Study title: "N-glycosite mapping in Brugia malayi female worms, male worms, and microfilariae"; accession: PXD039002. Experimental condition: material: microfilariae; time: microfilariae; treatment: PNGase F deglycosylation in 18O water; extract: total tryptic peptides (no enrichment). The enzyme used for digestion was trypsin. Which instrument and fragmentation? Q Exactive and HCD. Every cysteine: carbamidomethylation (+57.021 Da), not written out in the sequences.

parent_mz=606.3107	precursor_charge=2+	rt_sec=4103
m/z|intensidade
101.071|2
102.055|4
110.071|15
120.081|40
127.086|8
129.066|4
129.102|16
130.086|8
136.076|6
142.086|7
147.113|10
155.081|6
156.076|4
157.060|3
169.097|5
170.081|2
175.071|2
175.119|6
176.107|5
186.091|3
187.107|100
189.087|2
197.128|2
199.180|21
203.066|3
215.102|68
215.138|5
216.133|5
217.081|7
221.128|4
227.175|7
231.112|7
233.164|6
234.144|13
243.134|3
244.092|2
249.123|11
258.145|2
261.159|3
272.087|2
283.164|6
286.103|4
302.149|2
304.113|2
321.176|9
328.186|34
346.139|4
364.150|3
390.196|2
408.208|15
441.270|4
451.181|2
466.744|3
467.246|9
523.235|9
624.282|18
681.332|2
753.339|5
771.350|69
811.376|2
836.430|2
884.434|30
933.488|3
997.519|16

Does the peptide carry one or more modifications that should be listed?
The answer is no.

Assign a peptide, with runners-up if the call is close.
#1 DVLIFTDSSSK | 99%

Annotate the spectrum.
120.081  Imm-F
129.102  y1-H2O
130.086  y1-NH3
147.113  y1
157.060  int SS-H2O
175.071  int SS
187.107  a2
189.087  int TD-CO
199.180  int LI-CO
203.066  int DS
215.102  b2
216.133  y2-H2O
217.081  int TD
221.128  int FT-CO
227.175  int LI
231.112  int FT-H2O
233.164  int IF-CO
234.144  y2
249.123  int FT
261.159  int IF
286.103  int TDS-H2O
304.113  int TDS
321.176  y3
328.186  b3
346.139  int FTD-H2O
364.150  int FTD
390.196  y4-H2O
408.208  y4
441.270  b4
451.181  int FTDS
523.235  y5
624.282  y6
753.339  y7-H2O
771.350  y7
884.434  y8
997.519  y9

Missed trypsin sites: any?
No site was missed.